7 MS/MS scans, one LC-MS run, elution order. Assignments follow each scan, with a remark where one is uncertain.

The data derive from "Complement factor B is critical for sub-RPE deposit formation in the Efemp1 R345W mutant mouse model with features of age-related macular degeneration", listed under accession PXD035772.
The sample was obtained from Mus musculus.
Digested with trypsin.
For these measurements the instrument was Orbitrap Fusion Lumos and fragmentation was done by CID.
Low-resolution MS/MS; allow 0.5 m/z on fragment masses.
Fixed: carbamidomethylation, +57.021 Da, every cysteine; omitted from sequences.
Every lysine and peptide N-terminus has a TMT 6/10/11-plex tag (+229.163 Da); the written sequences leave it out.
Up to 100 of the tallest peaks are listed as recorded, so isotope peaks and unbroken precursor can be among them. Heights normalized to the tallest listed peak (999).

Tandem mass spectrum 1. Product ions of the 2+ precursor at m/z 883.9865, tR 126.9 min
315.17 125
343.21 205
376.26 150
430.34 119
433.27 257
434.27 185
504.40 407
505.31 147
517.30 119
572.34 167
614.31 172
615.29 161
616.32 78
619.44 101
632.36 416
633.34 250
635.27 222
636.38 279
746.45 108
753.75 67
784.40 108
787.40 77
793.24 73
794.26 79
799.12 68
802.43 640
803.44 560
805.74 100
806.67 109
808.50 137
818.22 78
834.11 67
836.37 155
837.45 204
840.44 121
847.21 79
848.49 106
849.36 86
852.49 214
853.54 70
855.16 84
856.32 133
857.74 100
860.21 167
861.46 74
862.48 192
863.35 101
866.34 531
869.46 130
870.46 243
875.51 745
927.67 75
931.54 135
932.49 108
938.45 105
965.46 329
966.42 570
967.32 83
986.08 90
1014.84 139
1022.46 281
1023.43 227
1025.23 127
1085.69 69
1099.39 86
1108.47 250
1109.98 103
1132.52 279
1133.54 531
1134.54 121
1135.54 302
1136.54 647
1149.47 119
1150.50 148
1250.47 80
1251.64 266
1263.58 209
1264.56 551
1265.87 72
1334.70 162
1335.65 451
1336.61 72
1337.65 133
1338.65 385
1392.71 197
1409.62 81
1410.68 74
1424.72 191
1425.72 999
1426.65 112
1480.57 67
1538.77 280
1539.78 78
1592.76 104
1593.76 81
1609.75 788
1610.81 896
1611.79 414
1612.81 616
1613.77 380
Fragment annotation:
m/z 376.26: y(1)
m/z 433.27: y(2)
m/z 504.40: y(3)
m/z 632.36: y(4)
m/z 802.43: y(6)
m/z 931.54: y(7)
m/z 1149.47: y(8)
m/z 1337.65: y(10)
m/z 1424.72: y(11)
m/z 343.21: b(1)
m/z 430.34: b(2)
m/z 517.30: b(3)
m/z 836.37: b(5)
m/z 965.46: b(6)
m/z 1022.46: b(7)
m/z 1135.54: b(8)
m/z 1263.58: b(9)
m/z 1334.70: b(10)
m/z 614.31: y(4)-H2O
m/z 1132.52: y(8)-NH3
m/z 315.17: a(1)
m/z 808.50: a(5)
m/z 505.31: y(3) isotope
m/z 1023.43: b(7) isotope
Call: LSSTW(diox)EGIQAGK
Estimated probability: 0.90
Chemical formula: C72[13C]8H129N17[15N]2O25 | Taxon: Mus musculus

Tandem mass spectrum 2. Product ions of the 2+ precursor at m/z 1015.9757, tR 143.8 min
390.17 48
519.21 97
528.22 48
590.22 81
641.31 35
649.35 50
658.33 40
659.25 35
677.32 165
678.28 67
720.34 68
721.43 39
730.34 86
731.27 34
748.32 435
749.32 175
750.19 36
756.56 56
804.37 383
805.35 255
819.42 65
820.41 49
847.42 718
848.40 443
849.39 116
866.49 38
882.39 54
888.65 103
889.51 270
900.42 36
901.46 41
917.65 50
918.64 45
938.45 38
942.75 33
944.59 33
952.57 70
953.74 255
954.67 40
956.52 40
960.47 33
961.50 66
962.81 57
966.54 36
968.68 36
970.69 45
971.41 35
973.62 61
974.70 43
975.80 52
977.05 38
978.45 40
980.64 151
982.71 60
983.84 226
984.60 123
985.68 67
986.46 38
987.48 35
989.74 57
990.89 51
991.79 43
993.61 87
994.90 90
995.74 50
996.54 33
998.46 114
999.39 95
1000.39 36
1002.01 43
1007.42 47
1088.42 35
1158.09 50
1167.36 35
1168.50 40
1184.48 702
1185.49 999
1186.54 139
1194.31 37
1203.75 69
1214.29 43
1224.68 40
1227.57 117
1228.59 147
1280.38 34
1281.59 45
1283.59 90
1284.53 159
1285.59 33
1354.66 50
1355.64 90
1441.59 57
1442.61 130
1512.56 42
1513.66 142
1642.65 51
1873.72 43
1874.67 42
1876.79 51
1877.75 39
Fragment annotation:
m/z 528.22: y(3)
m/z 804.37: y(5)
m/z 1184.48: y(9)
m/z 1283.59: y(10)
m/z 1354.66: y(11)
m/z 1441.59: y(12)
m/z 390.17: b(1)
m/z 519.21: b(2)
m/z 590.22: b(3)
m/z 677.32: b(4)
m/z 748.32: b(5)
m/z 847.42: b(6)
m/z 944.59: b(7)
m/z 1227.57: b(10)
m/z 901.46: y(6)-H2O
m/z 998.46: y(7)-H2O
m/z 730.34: b(5)-H2O
m/z 649.35: a(4)
m/z 720.34: a(5)
m/z 819.42: a(6)
m/z 678.28: b(4) isotope
m/z 749.32: b(5) isotope
m/z 805.35: y(5) isotope
m/z 848.40: b(6) isotope
Call: CEASAVPAPDFEW(kyn)YR
Estimated probability: 0.85
Chemical formula: C88[13C]4H132N21[15N]O28S | Taxon: Mus musculus

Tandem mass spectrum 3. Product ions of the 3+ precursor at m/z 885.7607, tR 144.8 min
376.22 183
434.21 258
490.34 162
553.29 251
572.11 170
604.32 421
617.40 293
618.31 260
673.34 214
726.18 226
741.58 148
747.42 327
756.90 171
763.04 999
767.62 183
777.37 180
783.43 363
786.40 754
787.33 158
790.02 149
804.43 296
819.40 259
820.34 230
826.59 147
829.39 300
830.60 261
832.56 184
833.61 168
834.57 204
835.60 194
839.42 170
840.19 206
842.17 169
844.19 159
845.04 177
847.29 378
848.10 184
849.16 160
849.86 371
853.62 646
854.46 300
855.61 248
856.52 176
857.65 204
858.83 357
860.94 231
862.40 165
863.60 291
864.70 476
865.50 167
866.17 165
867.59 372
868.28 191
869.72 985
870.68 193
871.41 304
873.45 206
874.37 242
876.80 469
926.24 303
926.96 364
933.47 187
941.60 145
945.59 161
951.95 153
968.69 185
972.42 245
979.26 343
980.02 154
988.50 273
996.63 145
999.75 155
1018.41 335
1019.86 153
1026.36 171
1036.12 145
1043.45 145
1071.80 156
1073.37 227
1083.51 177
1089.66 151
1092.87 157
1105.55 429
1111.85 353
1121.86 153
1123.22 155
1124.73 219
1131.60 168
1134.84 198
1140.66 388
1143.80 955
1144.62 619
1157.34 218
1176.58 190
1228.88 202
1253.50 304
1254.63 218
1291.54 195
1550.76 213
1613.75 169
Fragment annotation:
m/z 376.22: y(1)
m/z 490.34: y(2)
m/z 747.42: y(4)
m/z 933.47: y(6)
m/z 1105.55: y(8)
m/z 553.29: y(8) 2+
m/z 617.40: y(9) 2+
m/z 834.57: y(13) 2+
m/z 673.34: b(4)
m/z 786.40: b(5)
m/z 988.50: b(6)
m/z 1089.66: b(7)
m/z 1176.58: b(8)
m/z 1291.54: b(9)
m/z 1550.76: b(11)
m/z 804.43: b(12) 2+
m/z 1083.51: b(17) 2+
m/z 1140.66: b(18) 2+
m/z 787.33: b(5) isotope
Call: DNLTLW(ox)TSDMQGDGEEQNK
Estimated probability: 0.70

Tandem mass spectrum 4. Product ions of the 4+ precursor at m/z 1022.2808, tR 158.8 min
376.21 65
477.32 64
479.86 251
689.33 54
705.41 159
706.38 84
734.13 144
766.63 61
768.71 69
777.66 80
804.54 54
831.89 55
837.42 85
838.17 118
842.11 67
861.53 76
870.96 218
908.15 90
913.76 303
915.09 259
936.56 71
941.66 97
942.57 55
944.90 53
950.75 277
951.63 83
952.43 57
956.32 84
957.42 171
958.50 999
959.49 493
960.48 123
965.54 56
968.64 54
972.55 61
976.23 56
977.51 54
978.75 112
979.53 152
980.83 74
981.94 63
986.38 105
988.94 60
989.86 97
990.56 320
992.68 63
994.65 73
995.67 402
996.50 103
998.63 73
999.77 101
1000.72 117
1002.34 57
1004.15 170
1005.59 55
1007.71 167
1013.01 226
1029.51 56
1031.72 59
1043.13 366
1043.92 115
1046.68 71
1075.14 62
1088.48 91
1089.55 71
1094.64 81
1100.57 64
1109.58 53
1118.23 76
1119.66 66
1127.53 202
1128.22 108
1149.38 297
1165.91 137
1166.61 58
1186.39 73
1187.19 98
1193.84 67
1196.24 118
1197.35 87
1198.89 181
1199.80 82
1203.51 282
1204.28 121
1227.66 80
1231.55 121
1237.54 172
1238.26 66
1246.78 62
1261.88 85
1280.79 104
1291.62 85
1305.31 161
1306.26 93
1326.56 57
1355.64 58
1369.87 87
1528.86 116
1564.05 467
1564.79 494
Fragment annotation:
m/z 376.21: y(1)
m/z 477.32: y(2)
m/z 705.41: y(4)
m/z 804.54: y(5)
m/z 861.53: y(6)
m/z 958.50: y(7)
m/z 479.86: y(7) 2+
m/z 1029.51: y(8)
m/z 1100.57: y(9)
m/z 734.13: b(8) 2+
m/z 777.66: b(9) 2+
m/z 915.09: b(11) 2+
m/z 1007.71: b(14) 2+
m/z 1149.38: b(17) 2+
m/z 1198.89: b(18) 2+
m/z 1305.31: b(20) 2+
m/z 1369.87: b(21) 2+
m/z 913.76: b(21) 3+
m/z 957.42: b(22) 3+
m/z 995.67: b(23) 3+
m/z 1564.05: b(25) 2+
m/z 1043.13: b(25) 3+
m/z 1127.53: b(28) 3+
m/z 1165.91: b(29) 3+
m/z 1203.51: b(30) 3+
m/z 706.38: y(4) isotope
m/z 959.49: y(7) isotope
Call: KNHEEELQSFQAGGPGEVNVEMDAAPGVDLTK isolated at M+2
Estimated probability: 0.95
Chemical formula: C168[13C]12H286N43[15N]3O59S | Taxon: Mus musculus

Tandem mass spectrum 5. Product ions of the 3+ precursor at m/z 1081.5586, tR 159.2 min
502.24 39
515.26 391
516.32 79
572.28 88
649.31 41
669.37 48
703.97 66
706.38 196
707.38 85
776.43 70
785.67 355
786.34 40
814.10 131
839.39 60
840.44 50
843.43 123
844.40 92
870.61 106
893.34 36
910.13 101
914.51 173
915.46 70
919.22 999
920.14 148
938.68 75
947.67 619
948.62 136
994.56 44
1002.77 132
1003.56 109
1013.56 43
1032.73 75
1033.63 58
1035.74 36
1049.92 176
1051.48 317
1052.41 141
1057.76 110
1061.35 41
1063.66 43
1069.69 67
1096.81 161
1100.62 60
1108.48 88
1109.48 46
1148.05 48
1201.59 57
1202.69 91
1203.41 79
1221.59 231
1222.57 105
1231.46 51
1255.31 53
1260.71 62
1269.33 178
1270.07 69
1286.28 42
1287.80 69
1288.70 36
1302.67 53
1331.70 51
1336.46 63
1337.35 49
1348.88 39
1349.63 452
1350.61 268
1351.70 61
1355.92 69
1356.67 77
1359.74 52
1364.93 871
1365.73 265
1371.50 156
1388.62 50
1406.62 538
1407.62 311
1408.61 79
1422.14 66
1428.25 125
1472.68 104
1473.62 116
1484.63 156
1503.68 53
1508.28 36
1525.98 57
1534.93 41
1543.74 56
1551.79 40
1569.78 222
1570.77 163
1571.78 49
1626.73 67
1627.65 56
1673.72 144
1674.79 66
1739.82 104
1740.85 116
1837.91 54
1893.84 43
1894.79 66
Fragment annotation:
m/z 502.24: y(4)
m/z 649.31: y(5)
m/z 706.38: y(6)
m/z 843.43: y(7)
m/z 914.51: y(8)
m/z 1013.56: y(9)
m/z 1100.62: y(10)
m/z 1201.59: y(11)
m/z 1302.67: y(12)
m/z 1359.74: y(13)
m/z 1472.68: y(14)
m/z 1569.78: y(15)
m/z 785.67: y(15) 2+
m/z 1626.73: y(16)
m/z 814.10: y(16) 2+
m/z 1739.82: y(17)
m/z 870.61: y(17) 2+
m/z 919.22: y(18) 2+
m/z 1893.84: y(19)
m/z 947.67: y(19) 2+
m/z 1096.81: y(22) 2+
m/z 1202.69: y(24) 2+
m/z 1287.80: y(26) 2+
m/z 1364.93: y(28) 2+
m/z 1422.14: y(29) 2+
m/z 515.26: b(3)
m/z 572.28: b(4)
m/z 669.37: b(5)
m/z 839.39: b(7)
m/z 1051.48: b(9)
m/z 1108.48: b(10)
m/z 1221.59: b(11)
m/z 1349.63: b(12)
m/z 1406.62: b(13)
m/z 1503.68: b(14)
m/z 1673.72: b(16)
m/z 1269.33: b(25) 2+
m/z 1371.50: b(27) 2+
m/z 1484.63: b(29) 2+
m/z 1534.93: b(30) 2+
m/z 1551.79: y(15)-H2O
m/z 1331.70: b(12)-H2O
m/z 1388.62: b(13)-H2O
m/z 910.13: y(18)-H2O 2+ or y(28) 3+
m/z 516.32: b(3) isotope
m/z 707.38: y(6) isotope
m/z 915.46: y(8) isotope
m/z 1052.41: b(9) isotope
m/z 1109.48: b(10) isotope
m/z 1222.57: b(11) isotope
m/z 1350.61: b(12) isotope
m/z 1407.62: b(13) isotope
m/z 1473.62: y(14) isotope
m/z 1570.77: y(15) isotope
m/z 1627.65: y(16) isotope
m/z 1674.79: b(16) isotope
m/z 1740.85: y(17) isotope
Call: GLDGPP(ox)GPDGLQGPP(ox)GPP(ox)GTTSVAHGFLITR
Estimated probability: 0.70

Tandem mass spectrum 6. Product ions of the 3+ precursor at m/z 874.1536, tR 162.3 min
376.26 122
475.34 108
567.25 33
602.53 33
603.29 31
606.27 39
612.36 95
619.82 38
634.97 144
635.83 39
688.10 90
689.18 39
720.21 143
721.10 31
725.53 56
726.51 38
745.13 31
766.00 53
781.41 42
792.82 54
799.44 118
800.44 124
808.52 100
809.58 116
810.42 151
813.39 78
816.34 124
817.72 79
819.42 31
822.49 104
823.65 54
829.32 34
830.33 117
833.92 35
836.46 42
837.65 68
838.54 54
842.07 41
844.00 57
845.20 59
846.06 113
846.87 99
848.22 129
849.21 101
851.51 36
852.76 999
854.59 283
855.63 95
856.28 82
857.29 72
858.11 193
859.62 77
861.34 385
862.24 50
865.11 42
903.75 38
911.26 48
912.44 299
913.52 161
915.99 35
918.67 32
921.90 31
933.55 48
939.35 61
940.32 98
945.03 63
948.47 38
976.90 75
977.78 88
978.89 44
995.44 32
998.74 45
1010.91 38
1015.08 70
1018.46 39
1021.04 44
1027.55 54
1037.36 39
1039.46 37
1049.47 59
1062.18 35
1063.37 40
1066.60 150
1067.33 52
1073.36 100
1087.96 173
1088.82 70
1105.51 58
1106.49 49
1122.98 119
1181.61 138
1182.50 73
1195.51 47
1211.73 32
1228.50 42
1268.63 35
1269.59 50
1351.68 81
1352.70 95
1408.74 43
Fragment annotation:
m/z 376.26: y(1)
m/z 475.34: y(2)
m/z 612.36: y(3)
m/z 725.53: y(4)
m/z 1211.73: y(8)
m/z 1268.63: y(9)
m/z 634.97: y(9) 2+
m/z 720.21: y(11) 2+
m/z 854.59: y(14) 2+
m/z 567.25: b(3)
m/z 799.44: b(5)
m/z 912.44: b(6)
m/z 1066.60: b(8)
m/z 1181.61: b(9)
m/z 619.82: b(10) 2+
m/z 1351.68: b(11)
m/z 1408.74: b(12)
m/z 1073.36: b(18) 2+
m/z 1122.98: b(19) 2+
m/z 781.41: b(5)-H2O
m/z 913.52: b(6) isotope
m/z 1182.50: b(9) isotope
Call: HTVTMIPGDGIGPELM(ox)LHVK isolated at M+1
Estimated probability: 0.65
Not ruled out: HTVTMIPGDGIGP(ox)ELMLHVK isolated at M+1 - 0.30
Taxon: Mus musculus

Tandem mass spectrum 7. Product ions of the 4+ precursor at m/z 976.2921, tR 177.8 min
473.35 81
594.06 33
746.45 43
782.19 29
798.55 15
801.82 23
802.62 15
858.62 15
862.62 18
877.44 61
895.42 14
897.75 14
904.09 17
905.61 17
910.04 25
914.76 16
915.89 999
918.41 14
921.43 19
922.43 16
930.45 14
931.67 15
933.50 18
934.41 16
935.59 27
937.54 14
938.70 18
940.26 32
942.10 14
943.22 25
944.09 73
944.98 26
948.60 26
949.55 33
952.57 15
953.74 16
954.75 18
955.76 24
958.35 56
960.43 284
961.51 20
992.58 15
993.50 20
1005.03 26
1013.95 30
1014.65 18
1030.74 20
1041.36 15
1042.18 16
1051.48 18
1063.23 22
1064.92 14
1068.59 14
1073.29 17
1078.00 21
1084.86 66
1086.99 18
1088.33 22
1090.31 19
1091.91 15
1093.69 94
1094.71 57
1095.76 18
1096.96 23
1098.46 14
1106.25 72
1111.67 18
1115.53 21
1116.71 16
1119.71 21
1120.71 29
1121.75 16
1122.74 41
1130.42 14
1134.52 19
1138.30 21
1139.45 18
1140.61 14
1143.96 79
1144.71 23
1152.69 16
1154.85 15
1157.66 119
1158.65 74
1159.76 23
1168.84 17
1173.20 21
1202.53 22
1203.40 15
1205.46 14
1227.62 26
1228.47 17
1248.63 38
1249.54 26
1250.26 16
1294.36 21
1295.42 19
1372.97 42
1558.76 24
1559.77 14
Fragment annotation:
m/z 473.35: y(2)
m/z 1157.66: y(8)
m/z 1093.69: y(15) 2+
m/z 1558.76: b(14)
m/z 1372.97: b(22) 2+
m/z 915.89: b(22) 3+
m/z 1158.65: y(8) isotope
m/z 1559.77: b(14) isotope
Call: GIAVTAYSPLGSPDRPYAKPEDPVVM(ox)EIPK isolated at M+1
Estimated probability: 0.95
Chemical formula: C169[13C]12H289N38[15N]3O51S | Taxon: Mus musculus